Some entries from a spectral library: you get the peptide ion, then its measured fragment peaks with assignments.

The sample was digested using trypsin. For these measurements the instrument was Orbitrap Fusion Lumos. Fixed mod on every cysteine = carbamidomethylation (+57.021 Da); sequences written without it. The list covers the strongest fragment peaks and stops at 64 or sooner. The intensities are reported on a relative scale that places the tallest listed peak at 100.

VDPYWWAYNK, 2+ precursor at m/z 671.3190
1127.529(36) y8
1095.535(7)
1044.608(28)
1030.476(52) y7
982.459(7)
876.508(7)
867.412(100) y6
850.396(8)
763.433(21)
728.361(8)
704.318(15) PYWWA internal
681.335(66) y5
676.322(7)
664.307(8) y5-NH3
633.284(9) PYWW internal
607.266(10) YWWA internal
605.284(11)
575.261(7)
566.295(7)
565.300(12)
564.269(32) y8++
536.228(7) YWW internal
495.255(43) y4
478.267(10)
447.204(26) PYW internal
444.204(18) WWA internal
424.219(32) y3
407.191(7) y3-NH3
376.152(13) DPY internal
373.167(13) WW internal
350.150(8) YW internal
298.177(7)
277.119(7)
261.156(28) y2
261.123(51) PY internal
244.130(11) y2-NH3
233.128(83) PY-CO internal
226.119(12)
215.103(21) b2
213.087(11) DP internal
211.144(8)
201.123(14)
200.139(10)
199.180(7)
199.107(17)
197.128(8)
187.108(30) a2
185.165(7)
185.092(10) DP-CO internal
183.149(7)
183.112(19)
182.129(8)
175.119(17)
173.128(19)
171.113(15)
169.097(24)
159.091(53) immonium W
147.113(28) y1
143.118(13)
136.075(46) immonium Y
130.086(12) y1-NH3
130.065(15)
129.102(56) y1-H2O
120.080(39)
Est. probability: 99%

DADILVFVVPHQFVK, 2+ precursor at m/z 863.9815
1312.773(12) y11
1236.580(9)
1199.692(35) y10
1193.550(10)
1100.619(48) y9
954.527(7) b9-H2O
953.549(17) y8
859.429(8)
855.460(8) precursor-NH3++
854.486(23) y7
779.106(7)
757.454(11)
756.414(16)
755.420(92) y6
755.276(12)
708.385(13)
658.364(17) y5
627.333(16) b6
609.315(26) b6-H2O
528.265(28) b5
521.309(10) y4
510.248(16) b5-H2O
498.274(9)
485.054(6)
415.182(55) b4
387.189(24) a4
342.205(12)
316.165(13)
302.098(100) b3
300.160(8)
286.137(7)
266.124(11) HQ internal
256.127(8)
249.160(7)
247.144(8) VF internal
246.181(9) y2
243.133(6)
235.117(24) PH internal
233.166(8)
229.118(18) DI internal
228.135(8)
227.175(17) IL internal
227.101(7)
225.122(7)
219.149(12) VF-CO internal
215.139(17)
213.161(11) LV internal
212.102(6)
201.123(29) DI-CO internal
199.180(10) IL-CO internal
197.129(12) VP internal
187.144(14)
187.070(20) b2
185.164(12) LV-CO internal
185.092(8)
183.149(9)
175.118(22)
173.128(8)
171.112(7)
169.133(10) VP-CO internal
169.097(8)
159.092(12)
159.078(8) a2
147.113(14) y1
Est. probability: 99%

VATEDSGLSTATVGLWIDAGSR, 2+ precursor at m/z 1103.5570
1690.868(24) y17
1603.835(19) y16
1546.816(17) y15
1472.665(13)
1433.738(100) y14
1346.706(45) y13
1280.590(13)
1245.653(38) y12
1227.585(13)
1174.620(45) y11
1086.495(12)
1073.566(27) y10
974.504(73) y9
917.489(14) y8
804.403(34) y7
742.431(11)
683.810(11)
672.322(10)
618.319(18) y6
601.285(12) y6-NH3
505.237(19) y5
397.614(9)
390.210(92) y4
353.223(10)
284.124(12)
272.160(9) b3
238.119(8)
213.161(9)
210.786(9)
209.161(9)
205.740(8)
201.123(15) LS internal
197.129(13)
185.165(19)
178.306(15)
175.118(33) y1
173.094(10) AT internal
172.649(7)
171.114(9) b2
157.776(8)
Est. probability: 99%

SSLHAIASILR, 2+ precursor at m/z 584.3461
981.490(27)
933.441(6)
880.536(23) y8
880.450(17)
743.478(100) y7
717.373(9)
706.385(5)
683.388(8)
672.441(45) y6
588.337(7)
559.357(27) y5
522.185(7)
496.251(19) b5
488.315(6) y4
440.772(53) y8++
425.214(21) b4
397.219(15) a4
331.198(7)
322.188(6) LHA internal
271.108(9)
265.116(6)
260.197(12)
260.139(8)
258.145(5)
251.151(8)
251.103(5)
249.160(6)
243.111(5)
242.128(6)
229.117(6)
223.155(7)
215.140(7)
213.160(6)
213.088(5)
209.103(11)
207.112(15)
201.123(16)
199.180(10)
197.128(5)
187.144(6)
185.164(13)
185.091(6)
183.148(8)
183.113(6)
175.119(32) y1
173.128(14)
173.092(6)
171.113(6)
170.096(6)
170.059(11)
169.097(5)
159.091(50)
155.081(7)
147.112(31)
143.118(6)
141.102(6)
136.075(48)
132.080(9)
130.086(18)
130.065(22)
129.102(59)
129.065(9)
120.080(42)
110.071(55) immonium H
Est. probability: 99%

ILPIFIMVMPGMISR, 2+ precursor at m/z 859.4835
1491.782(23) y13
1394.730(10) y12
1281.648(74) y11
1134.581(54) y10
1069.464(5)
1021.497(100) y9
990.500(5)
890.456(66) y8
880.524(6)
842.403(6)
791.388(56) y7
774.358(5) y7-NH3
701.404(12) PIFIMV internal
664.345(5)
660.348(68) y6
643.321(15) y6-NH3
602.338(16) PIFIM internal
584.378(9) b5
571.321(8)
526.337(4)
489.246(5) y4-NH3
471.296(33) LPIF internal
443.302(13)
399.213(6)
392.196(6) FIM internal
375.236(6) y3
359.156(18)
358.212(71) PIF internal
344.199(6) IMV internal
325.191(7)
324.228(12) b3
310.209(5)
288.202(4)
286.121(7) MPG internal
261.160(12) IF internal
245.128(4)
244.092(9)
233.164(11) IF-CO internal
229.117(8)
228.174(6)
228.134(4)
227.175(21) b2
227.102(14)
226.119(4)
217.081(5)
216.099(5)
215.139(5)
213.086(6)
212.103(5)
211.144(67) LP internal
211.122(5)
201.124(7) IS internal
199.180(18) a2
199.107(10)
197.128(7)
187.106(5)
186.088(5)
185.164(4)
183.149(71) LP-CO internal
175.118(21) y1
169.133(6)
159.091(7)
158.092(5) y1-NH3
147.113(8)
Est. probability: 99%

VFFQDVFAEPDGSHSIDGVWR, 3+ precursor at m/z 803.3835
1672.753(12) y15
1525.689(12) y14
1454.676(10) y13
1325.620(100) y12
1307.633(12)
1278.623(13)
1277.601(11)
1238.583(10)
1216.637(11)
1164.542(17)
1147.577(14)
1113.539(44) y10
1056.528(11) y9
1050.497(14)
969.484(16) y8
836.881(20) y15++
832.428(38) y7
799.375(11)
763.366(12)
745.399(12) y6
719.325(10) y13-NH3++
718.833(18) y13-H2O++
663.315(73) y12++
654.310(12) y12-H2O++
632.317(14) y5
557.290(17)
556.297(27)
517.287(58) y4
485.249(14) y8++
391.162(33) FQD internal
362.170(14) DVF internal
353.184(14)
343.161(13) QDV internal
325.149(12)
310.212(24)
277.155(10)
276.133(26) FQ internal
267.151(11)
249.159(18)
247.144(47) b2
244.093(17) QD internal
242.149(10)
235.107(21)
229.118(11) ID internal
228.133(13)
219.149(55) a2
219.112(20) FA internal
215.138(20)
213.087(12) PD internal
207.112(12)
201.122(38) SI internal
200.138(19)
199.180(16)
197.129(14)
195.088(15)
191.118(14) FA-CO internal
187.144(19)
187.108(11)
183.149(12)
183.112(16) SI-H2O internal
175.118(31) y1
171.113(12)
165.102(15)
159.091(23) immonium W
Est. probability: 99%